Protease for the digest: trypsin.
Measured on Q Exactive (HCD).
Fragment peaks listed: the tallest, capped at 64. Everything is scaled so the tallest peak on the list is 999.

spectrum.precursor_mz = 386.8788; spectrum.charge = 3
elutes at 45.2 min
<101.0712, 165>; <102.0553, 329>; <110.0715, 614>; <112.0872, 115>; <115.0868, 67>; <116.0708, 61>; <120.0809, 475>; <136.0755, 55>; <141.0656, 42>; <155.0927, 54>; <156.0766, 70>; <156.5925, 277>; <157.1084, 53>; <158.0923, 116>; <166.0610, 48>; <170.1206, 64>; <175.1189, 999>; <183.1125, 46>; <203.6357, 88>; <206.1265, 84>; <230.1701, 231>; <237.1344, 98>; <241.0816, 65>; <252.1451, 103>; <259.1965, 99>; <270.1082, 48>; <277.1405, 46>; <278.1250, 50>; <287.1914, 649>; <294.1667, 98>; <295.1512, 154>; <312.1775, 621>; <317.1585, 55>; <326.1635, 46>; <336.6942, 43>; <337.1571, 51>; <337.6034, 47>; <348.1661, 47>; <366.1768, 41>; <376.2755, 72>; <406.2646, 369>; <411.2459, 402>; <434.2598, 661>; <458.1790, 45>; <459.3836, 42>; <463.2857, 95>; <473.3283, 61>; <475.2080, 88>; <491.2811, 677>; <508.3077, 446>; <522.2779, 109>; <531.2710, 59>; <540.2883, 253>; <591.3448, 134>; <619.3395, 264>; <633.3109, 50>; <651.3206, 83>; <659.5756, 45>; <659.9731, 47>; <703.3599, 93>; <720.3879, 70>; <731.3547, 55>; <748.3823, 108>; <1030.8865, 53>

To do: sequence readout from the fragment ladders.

The precursor at m/z 386.8788, charge 3+, has a neutral mass of 1157.615 Da.

y series (read from the C-terminus; start 19.018, water plus a proton):
y1 175.1189: +156.1011 = R
y2 312.1775: +137.0586 = H
y3 411.2459: +99.0684 = V
y4 540.2883: +129.0424 = E
The whole peptide (MH+) lies 618.33 above the last y ion, matching unidentified residues

b series from the N-terminal end, starting value H+ (1.007):
b1 287.1914: +286.1841 = G with the terminal +229.16
b2 434.2598: +147.0684 = F
b3 491.2811: +57.0213 = G
b4 619.3395: +128.0584 = Q
b5 748.3823: +129.0428 = E
Last b ion to whole peptide (MH+, less water): 392.23 = unidentified residues

Record: peptide [+229.1629]-GFGQEVHR, matched; mass 1157.614 Da, calculated.

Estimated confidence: confident
Peaks accounted for: 175.12 is y1; 312.18 is y2; 156.59 is y2^2+; 411.25 is y3; 206.13 is y3^2+; 540.29 is y4; 287.19 is b1; 434.26 is b2; 491.28 is b3; 619.34 is b4; 748.38 is b5; 157.11 is y1-H2O; 158.09 is y1-NH3; 294.17 is y2-H2O; 295.15 is y2-NH3; 522.28 is y4-H2O; 651.32 is y5-NH3; 326.16 is y5-NH3^2+; 731.35 is b5-NH3; 259.20 is a1; 406.26 is a2; 463.29 is a3; 591.34 is a4; 720.39 is a5; 237.13 is internal VH; 348.17 is internal EVH-H2O; 366.18 is internal EVH; 101.07 is Q immonium; 102.06 is E immonium; 110.07 is H immonium; 112.09 is R-NH3 immonium; 120.08 is F immonium; 230.17 is tag ion